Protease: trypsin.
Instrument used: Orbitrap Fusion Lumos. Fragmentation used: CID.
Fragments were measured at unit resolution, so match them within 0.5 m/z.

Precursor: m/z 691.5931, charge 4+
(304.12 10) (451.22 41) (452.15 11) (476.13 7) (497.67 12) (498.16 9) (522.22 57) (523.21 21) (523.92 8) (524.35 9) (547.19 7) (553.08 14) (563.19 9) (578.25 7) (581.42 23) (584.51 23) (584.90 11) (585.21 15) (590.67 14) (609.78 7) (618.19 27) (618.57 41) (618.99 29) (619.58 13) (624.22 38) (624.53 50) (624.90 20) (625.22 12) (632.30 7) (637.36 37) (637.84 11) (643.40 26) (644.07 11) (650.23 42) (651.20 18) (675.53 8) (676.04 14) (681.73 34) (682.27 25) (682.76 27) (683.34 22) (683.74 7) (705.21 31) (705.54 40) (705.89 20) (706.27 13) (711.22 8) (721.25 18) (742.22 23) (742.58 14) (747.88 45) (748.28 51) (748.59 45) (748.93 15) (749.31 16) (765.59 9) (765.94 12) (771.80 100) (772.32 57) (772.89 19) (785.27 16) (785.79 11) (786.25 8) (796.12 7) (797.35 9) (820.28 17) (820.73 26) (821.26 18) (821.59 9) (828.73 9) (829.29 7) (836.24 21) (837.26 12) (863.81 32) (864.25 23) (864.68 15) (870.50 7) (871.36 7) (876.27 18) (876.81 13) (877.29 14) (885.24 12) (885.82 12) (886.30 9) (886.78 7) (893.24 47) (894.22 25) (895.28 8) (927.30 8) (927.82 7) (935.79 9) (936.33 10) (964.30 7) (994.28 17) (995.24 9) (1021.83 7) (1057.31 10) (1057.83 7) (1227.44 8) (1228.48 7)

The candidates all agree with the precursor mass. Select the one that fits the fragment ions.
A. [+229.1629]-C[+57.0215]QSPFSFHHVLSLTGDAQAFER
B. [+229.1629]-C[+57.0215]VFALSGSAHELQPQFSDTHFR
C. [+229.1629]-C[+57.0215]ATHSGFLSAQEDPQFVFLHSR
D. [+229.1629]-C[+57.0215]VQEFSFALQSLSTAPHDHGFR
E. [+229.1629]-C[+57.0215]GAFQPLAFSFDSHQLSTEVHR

It's A: [+229.1629]-C[+57.0215]QSPFSFHHVLSLTGDAQAFER. Series b and y, matched ions: 31 for A, 8 for B, 2 for C, 9 for D and 5 for E.

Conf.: 99%
Identified fragments: y(2) 304.12, y(3) 451.22, y(4) 522.22, y(5) 650.23, y(6) 721.25, y(7) 836.24, y(8) 893.24, y(9) 994.28, y(14)^2 772.32, b(6) 936.33, b(11)^2 785.27, b(14)^3 624.53, b(15)^2 964.30, b(16)^2 1021.83, b(16)^3 681.73, b(17)^2 1057.83, b(17)^3 705.54, b(18)^3 748.28, b(21)^3 863.81, y(5)-H2O 632.30, y(3) M+1 452.15, y(4) M+1 523.21, y(5) M+1 651.20, y(7) M+1 837.26, y(8) M+1 894.22, y(9) M+1 995.24